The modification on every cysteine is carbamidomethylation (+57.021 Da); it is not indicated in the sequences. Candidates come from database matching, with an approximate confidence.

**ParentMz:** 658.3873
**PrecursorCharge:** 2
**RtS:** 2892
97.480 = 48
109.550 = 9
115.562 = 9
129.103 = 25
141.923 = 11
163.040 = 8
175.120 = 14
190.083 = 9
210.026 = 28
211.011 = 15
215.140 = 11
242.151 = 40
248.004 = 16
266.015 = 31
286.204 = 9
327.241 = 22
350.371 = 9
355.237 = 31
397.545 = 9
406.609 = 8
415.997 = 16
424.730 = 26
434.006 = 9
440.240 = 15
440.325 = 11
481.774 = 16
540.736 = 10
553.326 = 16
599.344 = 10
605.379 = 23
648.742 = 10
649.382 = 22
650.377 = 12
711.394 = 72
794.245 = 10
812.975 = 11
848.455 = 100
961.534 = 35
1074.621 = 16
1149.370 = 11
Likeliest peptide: AGILLHSAIHGAR (very high, 99%)
Modified residues: none; Elemental formula: C58H98N20O15; Mass error: +6.1 ppm; Intensity explained: 53%; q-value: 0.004; Observed mass: 1314.760 Da
Marked peaks:
m/z 175.12: y(1)
m/z 242.15: b(3)
m/z 327.24: a(4)
m/z 355.24: b(4)
m/z 424.73: y(8)^2
m/z 440.24: y(4)
m/z 553.33: y(5)
m/z 605.38: b(6)
m/z 649.38: precursor-H2O^2
m/z 711.39: y(7)
m/z 848.46: y(8)
m/z 961.53: y(9)
m/z 1074.62: y(10)

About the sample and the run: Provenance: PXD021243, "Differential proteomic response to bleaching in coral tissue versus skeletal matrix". The sample: organism: Montipora capitata; material: skeletal matrix; treatment: non-bleached. The protein sample was treated with trypsin for digestion. Acquisition details: instrument Q Exactive, fragmentation HCD.